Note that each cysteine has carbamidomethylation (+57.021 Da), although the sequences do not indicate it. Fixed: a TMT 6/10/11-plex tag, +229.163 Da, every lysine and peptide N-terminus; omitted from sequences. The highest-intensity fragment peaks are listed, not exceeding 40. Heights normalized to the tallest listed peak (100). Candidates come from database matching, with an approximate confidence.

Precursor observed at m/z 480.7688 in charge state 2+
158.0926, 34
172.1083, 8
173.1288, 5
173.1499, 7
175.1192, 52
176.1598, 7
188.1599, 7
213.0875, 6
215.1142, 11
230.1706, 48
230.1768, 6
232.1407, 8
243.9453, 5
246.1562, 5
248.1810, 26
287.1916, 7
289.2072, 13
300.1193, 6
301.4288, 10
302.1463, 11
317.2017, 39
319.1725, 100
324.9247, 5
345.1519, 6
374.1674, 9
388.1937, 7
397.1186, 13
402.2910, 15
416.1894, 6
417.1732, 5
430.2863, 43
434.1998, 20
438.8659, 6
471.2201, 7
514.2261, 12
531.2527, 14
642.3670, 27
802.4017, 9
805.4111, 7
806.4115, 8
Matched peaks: {"y1": 175.1192, "y2": 232.1407, "y3": 319.1725, "y4": 434.1998, "y5": 531.2527, "b1": 317.2017, "b2": 430.2863, "b4": 642.3670, "y1-NH3": 158.0926, "y2-NH3": 215.1142, "y3-NH3": 302.1463, "y4-H2O": 416.1894, "y4-NH3": 417.1732, "y5-NH3": 514.2261, "a1": 289.2072, "a2": 402.2910, "internal PD": 213.0875, "internal PDS": 300.1193, "tag ion": 230.1706}
ID: SLPDSGR, probability 0.55; or SIPDSGR, probability 0.45
Leucine and isoleucine cannot be told apart here.
Observed mass: 959.523 Da

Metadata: The sample is from Mus musculus. Sample conditions: run type: fraction series; material: hippocampus; time: 12 months of age; extract: RIPA-insoluble fraction (8 M urea, 2% SDS); tmt mix: wild type and N40K transgenic; fraction: 30. Protein digestion was performed with trypsin. Instrument used: Q Exactive HF. Fragmentation used: HCD.